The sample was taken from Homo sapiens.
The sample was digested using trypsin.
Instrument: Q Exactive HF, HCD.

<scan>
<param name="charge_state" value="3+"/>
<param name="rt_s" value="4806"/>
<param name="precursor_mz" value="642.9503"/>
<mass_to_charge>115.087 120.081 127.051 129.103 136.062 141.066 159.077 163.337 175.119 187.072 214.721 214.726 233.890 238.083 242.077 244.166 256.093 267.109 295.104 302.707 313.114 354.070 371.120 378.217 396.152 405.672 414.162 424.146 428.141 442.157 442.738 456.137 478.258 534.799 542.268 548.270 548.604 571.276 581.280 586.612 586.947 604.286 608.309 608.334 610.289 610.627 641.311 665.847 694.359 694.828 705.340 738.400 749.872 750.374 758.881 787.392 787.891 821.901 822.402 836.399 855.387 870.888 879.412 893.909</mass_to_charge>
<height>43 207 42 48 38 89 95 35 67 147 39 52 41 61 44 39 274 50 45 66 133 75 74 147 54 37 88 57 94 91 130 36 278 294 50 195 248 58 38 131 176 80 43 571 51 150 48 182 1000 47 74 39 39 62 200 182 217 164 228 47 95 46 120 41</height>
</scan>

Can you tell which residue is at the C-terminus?
Arginine [R].

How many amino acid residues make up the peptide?
Number of residues: 19.

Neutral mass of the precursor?
With 1.00728 as the proton mass, (m/z − 1.00728) × 3 = 1925.829 Da.

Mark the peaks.
120.081 is immonium F, 159.077 is a2, 175.119 is y1, 187.072 is b2, 256.093 is b3-H3PO4, 313.114 is b4-H3PO4, 354.070 is b3, 378.217 is y8^2, 442.157 is b5-H3PO4, 442.738 is y9^2, 478.258 is y10^2, 534.799 is y11^2, 608.334 is y12^2, 610.289 is prec-H3PO4^3, 665.847 is y13^2, 694.359 is y14^2, 738.400 is y8-NH3, 749.872 is y15-H2O^2, 750.374 is y15-H2O^2 isotope, 758.881 is y15^2, 787.392 is y16^2, 787.891 is y16^2 isotope, 821.901 is y17-H3PO4^2, 822.402 is y17-H3PO4^2 isotope, 870.888 is y17^2, 879.412 is y18-H3PO4^2

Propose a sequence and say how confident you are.
- ADS[Phospho]GEGDFLAEGGGVRGPR 99%

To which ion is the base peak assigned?
m/z: 694.359 | Ion: y14^2 | Description: the last 14 residues (GDFLAEGGGVRGPR), charge 2+

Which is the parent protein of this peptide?
Fibrinogen alpha chain (FGA, P02671), residues 20 to 38.